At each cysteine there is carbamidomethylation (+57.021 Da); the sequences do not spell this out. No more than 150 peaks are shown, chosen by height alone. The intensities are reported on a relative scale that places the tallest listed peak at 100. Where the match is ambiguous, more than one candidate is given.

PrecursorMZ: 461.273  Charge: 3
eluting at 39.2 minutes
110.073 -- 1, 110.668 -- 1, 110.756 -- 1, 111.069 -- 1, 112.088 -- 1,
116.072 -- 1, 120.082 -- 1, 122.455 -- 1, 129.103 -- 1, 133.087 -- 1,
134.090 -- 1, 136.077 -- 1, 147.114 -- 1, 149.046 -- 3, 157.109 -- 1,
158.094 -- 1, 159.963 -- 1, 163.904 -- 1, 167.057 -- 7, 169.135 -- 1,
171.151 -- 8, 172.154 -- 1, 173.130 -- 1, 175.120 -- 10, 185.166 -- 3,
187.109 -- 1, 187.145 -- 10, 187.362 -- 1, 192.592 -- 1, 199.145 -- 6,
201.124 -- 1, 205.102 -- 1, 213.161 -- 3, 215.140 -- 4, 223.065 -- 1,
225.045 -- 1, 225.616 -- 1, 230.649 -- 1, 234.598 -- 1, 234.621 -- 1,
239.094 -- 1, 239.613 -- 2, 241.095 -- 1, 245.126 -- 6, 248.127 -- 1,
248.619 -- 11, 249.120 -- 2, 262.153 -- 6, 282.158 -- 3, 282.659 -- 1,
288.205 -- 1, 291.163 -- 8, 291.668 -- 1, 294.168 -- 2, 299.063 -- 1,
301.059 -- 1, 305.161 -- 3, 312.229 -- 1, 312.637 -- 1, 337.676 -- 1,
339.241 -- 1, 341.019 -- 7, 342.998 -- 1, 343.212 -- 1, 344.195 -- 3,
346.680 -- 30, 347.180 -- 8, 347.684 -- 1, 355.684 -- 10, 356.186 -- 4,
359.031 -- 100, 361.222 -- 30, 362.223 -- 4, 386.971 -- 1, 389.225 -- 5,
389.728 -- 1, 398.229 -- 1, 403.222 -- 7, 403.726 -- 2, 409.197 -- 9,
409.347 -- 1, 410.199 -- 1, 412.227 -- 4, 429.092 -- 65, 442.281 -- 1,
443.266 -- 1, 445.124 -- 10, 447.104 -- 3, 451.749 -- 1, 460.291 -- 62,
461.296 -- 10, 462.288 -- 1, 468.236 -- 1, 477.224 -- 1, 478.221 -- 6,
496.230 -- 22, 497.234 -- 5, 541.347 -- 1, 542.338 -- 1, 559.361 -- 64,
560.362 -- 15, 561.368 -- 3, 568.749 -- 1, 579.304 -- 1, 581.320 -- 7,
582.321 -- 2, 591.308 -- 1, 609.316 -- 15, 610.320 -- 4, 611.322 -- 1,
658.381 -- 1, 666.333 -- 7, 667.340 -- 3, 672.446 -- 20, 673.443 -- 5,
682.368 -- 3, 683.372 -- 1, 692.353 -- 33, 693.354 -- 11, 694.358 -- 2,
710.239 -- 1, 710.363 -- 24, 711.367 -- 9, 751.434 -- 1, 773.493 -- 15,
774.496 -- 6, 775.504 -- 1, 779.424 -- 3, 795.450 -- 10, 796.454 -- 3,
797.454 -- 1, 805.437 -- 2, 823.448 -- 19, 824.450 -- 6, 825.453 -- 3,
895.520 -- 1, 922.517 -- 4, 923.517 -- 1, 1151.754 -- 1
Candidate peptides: {"RHDSITIVVVSR": "99%"}
Calculated monoisotopic mass: 1380.7837 Da; Cleavages seen: 10 of 11; Protein: Phosphatidylinositol N-acetylglucosaminyltransferase subunit A (PIGA, P37287); Residues: 222-233; Taxon: Homo sapiens; Residues the ladder does not order: R1-H2
Labelled peaks:
y5 559.361
b6-H2O 692.353
y3 361.222
b6-H2O 2+ 346.680
b6 710.363
b4 496.230
y6 672.446
b7 823.448
b5 609.316
y7 773.493
y5 isotope 560.362
b4 2+ 248.619
b6-H2O isotope 693.354
y1 175.120
a7 795.450
b6 2+ 355.684
int IT-CO 187.145
b6 isotope 711.367
b3 409.197
int VV-CO 171.151
b6-H2O 2+ isotope 347.180
a5 581.320
b7-H2O 2+ 403.222
y2-NH3 245.126
y2 262.153
b7 isotope 824.450
b4-H2O 478.221
int VV 199.145
y7 isotope 774.496
b4 isotope 497.234
y6 isotope 673.443
b6 2+ isotope 356.186
b5 isotope 610.320
y3 isotope 362.223
int IT 215.140
b7 2+ 412.227
b8 922.517
b5 2+ 305.161
int IV-CO 185.166
a6 682.368
a7 isotope 796.454
y3-NH3 344.195
int IV 213.161
b7 2nd isotope 825.453
y5 2nd isotope 561.368
b7-H2O 2+ isotope 403.726
b6-H2O 2nd isotope 694.358
b2 294.168
b4 2+ isotope 249.120
a5 isotope 582.321
b7-H2O 805.437
b4-H2O 2+ 239.613
b8 isotope 923.517
y1-NH3 158.094
y4-NH3 443.266
y5-H2O 541.347
a4 468.236
immonium H 110.073
b6-H2O 2+ 2nd isotope 347.684
y3-H2O 343.212
int SI-CO 173.130
b5 2nd isotope 611.322
y4 2+ 230.649
a6 isotope 683.372
immonium R-NH3 112.088
int VS 187.109
b3 isotope 410.199
y4-H2O 442.281
int IVV 312.229
int VV-CO isotope 172.154
int SI 201.124
a7 2nd isotope 797.454
b3 2+ 205.102
y7 2nd isotope 775.504
b5-H2O 591.308
y5-NH3 542.338
y1-H2O 157.109

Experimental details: Taxonomy: Homo sapiens. The digestion used trypsin. Which fragmentation method? HCD.